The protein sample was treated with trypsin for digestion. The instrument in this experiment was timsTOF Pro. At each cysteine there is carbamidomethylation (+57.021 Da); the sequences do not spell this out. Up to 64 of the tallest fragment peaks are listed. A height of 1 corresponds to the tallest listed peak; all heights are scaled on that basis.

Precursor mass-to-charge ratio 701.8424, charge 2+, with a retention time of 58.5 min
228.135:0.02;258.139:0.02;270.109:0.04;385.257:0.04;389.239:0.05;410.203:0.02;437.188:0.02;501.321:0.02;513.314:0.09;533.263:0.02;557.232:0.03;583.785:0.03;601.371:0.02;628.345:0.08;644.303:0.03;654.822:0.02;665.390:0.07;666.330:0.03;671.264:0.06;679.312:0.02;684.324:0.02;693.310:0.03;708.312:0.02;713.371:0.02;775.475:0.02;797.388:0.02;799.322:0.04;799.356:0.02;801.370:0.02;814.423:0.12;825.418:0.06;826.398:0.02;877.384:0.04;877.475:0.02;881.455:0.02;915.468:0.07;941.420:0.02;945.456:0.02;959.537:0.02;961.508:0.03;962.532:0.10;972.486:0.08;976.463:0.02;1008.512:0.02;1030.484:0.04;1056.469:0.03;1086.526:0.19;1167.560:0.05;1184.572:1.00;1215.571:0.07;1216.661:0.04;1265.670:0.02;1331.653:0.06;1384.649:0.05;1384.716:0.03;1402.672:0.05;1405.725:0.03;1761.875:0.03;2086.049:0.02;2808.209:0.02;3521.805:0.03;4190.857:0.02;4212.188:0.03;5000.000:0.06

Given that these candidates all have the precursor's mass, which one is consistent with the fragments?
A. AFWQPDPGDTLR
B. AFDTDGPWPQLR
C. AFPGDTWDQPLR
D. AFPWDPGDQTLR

C (AFPGDTWDQPLR).

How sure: near certain
Matched peaks:
  385.257 y(3)
  513.314 y(4)
  628.345 y(5)
  814.423 y(6)
  915.468 y(7)
  1030.484 y(8)
  1184.572 y(10)
  1331.653 y(11)
  666.330 y(11)++
  797.388 y(6)-NH3
  1167.560 y(10)-NH3
  583.785 y(10)-H2O++
  1402.672 p
  270.109 int. PGD